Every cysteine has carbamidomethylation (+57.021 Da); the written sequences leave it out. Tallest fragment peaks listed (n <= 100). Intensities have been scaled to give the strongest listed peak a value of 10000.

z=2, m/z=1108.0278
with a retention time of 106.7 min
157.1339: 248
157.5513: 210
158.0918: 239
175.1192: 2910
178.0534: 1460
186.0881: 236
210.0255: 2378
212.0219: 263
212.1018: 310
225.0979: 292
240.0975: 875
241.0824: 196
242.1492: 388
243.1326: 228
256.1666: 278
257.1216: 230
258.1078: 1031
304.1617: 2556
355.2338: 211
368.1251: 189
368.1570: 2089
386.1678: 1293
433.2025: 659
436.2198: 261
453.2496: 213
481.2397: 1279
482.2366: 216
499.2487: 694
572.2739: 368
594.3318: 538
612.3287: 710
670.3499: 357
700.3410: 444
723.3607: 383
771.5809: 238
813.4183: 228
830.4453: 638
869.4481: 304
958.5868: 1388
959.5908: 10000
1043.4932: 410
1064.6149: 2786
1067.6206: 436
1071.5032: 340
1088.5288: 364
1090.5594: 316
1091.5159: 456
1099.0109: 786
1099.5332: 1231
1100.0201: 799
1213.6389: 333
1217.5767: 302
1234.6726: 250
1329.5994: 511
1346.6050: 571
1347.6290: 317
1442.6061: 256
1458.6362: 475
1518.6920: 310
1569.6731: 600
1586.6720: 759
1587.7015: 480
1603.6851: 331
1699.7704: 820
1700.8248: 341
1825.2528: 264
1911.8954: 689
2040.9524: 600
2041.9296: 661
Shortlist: {"EQQLLQEEEEELQREER": 0.99}
Chemical formula: C90H147N27O38
Calculated monoisotopic mass: 2214.0400 Da
Matched intensity: 49%
Bond coverage: 12 of 16
From protein: Trichohyalin (TCHH, Q07283)
Location: 902-918
Taxon: Homo sapiens
Marked peaks: 158.0918 [y1-NH3]; 175.1192 [y1]; 240.0975 [b2-H2O]; 241.0824 [b2-NH3]; 242.1492 [QL internal]; 243.1326 [EL internal]; 257.1216 [QQ internal]; 258.1078 [b2]; 304.1617 [y2]; 355.2338 [QLL internal]; 368.1570 [b3-H2O]; 386.1678 [b3]; 433.2025 [y3]; 481.2397 [b4-H2O]; 499.2487 [b4]; 572.2739 [y4-NH3]; 594.3318 [b5-H2O]; 612.3287 [b5]; 700.3410 [y5-NH3]; 723.3607 [b6-NH3]; 813.4183 [y6-NH3]; 830.4453 [y6]; 869.4481 [b7]; 1043.4932 [y16^2]; 1071.5032 [y8-NH3]; 1088.5288 [y8]; 1099.0109 [precursor-H2O^2]; 1099.5332 [precursor-NH3^2]; 1217.5767 [y9]; 1329.5994 [y10-NH3]; 1346.6050 [y10]; 1458.6362 [y11-NH3]; 1586.6720 [y12-NH3]; 1699.7704 [y13-NH3]; 1911.8954 [b15]; 2040.9524 [b16]

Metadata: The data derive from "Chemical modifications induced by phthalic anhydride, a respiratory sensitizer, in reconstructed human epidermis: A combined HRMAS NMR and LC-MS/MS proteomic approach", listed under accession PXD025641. organism=Homo sapiens. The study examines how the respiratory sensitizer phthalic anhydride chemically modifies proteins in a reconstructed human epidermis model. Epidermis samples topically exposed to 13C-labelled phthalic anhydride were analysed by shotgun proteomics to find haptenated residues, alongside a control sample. Experimental condition: material: reconstructed human epidermis; treatment: phthalic anhydride (13C). enzyme=trypsin. MS instrument: Q Exactive HF.